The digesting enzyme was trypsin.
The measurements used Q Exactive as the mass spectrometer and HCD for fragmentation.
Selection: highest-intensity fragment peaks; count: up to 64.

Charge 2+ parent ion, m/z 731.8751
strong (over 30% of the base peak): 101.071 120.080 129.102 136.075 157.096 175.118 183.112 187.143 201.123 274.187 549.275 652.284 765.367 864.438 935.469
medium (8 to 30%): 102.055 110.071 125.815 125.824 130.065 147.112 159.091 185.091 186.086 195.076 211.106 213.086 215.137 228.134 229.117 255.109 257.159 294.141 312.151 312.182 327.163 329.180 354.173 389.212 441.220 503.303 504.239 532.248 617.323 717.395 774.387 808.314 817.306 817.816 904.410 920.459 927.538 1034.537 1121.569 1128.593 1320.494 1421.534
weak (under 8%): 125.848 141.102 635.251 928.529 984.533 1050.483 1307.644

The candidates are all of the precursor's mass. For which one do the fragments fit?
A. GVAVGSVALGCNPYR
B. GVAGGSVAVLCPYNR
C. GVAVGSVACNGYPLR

Selected: B, GVAGGSVAVLCPYNR. How many b and y ions match? 5 for A, 10 for B and 3 for C.

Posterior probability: 99%
What each peak is: 175.118 (y1); 549.275 (y4); 652.284 (y5); 765.367 (y6); 864.438 (y7); 935.469 (y8); 1034.537 (y9); 1121.569 (y10); 157.096 (b2); 228.134 (b3); 532.248 (y4-NH3); 635.251 (y5-NH3); 129.102 (a2); 186.086 (int. AGG); 136.075 (imm. Y)